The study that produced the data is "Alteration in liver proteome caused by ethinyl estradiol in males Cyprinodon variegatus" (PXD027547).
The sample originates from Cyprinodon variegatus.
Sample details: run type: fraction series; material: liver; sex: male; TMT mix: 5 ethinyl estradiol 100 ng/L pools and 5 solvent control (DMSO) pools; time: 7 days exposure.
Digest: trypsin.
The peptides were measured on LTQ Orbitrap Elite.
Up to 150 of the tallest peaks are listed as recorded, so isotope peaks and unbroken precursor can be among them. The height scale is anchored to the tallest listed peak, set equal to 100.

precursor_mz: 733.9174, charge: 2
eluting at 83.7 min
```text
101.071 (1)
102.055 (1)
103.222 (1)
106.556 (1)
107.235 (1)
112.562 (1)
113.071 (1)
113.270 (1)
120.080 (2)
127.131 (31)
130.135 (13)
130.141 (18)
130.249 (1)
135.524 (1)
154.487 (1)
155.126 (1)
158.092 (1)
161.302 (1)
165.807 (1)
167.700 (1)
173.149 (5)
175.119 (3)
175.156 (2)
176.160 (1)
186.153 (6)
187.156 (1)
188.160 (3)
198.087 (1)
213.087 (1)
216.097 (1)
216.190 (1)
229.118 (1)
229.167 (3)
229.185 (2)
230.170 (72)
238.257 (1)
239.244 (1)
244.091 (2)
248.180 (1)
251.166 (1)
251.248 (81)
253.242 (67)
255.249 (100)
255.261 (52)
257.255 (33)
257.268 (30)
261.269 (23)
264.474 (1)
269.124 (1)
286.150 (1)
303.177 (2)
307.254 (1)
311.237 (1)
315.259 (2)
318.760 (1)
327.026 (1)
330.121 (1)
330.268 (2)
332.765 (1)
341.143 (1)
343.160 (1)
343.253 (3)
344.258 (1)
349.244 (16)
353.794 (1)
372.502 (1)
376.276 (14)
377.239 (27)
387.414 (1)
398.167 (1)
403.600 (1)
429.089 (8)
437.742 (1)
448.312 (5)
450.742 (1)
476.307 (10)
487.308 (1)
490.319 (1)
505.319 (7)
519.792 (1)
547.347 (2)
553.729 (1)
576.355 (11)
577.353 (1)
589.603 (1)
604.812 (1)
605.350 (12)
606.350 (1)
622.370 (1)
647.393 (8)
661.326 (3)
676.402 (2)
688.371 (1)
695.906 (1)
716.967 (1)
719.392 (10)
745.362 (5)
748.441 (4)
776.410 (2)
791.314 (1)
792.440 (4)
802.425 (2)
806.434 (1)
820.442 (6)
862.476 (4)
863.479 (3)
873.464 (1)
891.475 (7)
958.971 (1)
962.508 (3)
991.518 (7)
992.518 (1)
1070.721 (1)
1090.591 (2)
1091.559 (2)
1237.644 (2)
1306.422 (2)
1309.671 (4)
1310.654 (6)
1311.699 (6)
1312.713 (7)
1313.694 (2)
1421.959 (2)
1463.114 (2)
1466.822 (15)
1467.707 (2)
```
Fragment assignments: 376.276 y1, 505.319 y2, 576.355 y3, 647.393 y4, 748.441 y5, 862.476 y6, 991.518 y7, 1090.591 y8, 377.239 b1, 476.307 b2, 605.350 b3, 719.392 b4, 820.442 b5, 891.475 b6, 962.508 b7, 1091.559 b8, 487.308 y2-H2O, 802.425 b5-H2O, 873.464 b6-H2O, 349.244 a1, 448.312 a2, 792.440 a5, 863.479 a6, 1466.822 prec, 343.160 internal VEN, 102.055 immonium E, 120.080 immonium F, 230.170 intact tag, 127.131 reporter ion, 130.135 reporter ion, 130.141 reporter ion, 577.353 y3 iso1, 606.350 b3 iso1, 992.518 y7 iso1
Sequence: [TMT6plex]-FVENTAAEK[TMT6plex]
P(correct): 0.99
Mods: a TMT 6/10/11-plex tag on the N-terminus and a TMT 6/10/11-plex tag on K9
Calculated mass: 1465.8182 Da
Precursor error: +1.4 ppm
Bond coverage: 8 of 8
Taxon: Cyprinodon variegatus
Precursor neutral mass: 1465.820 Da
Stretches of unproven order: none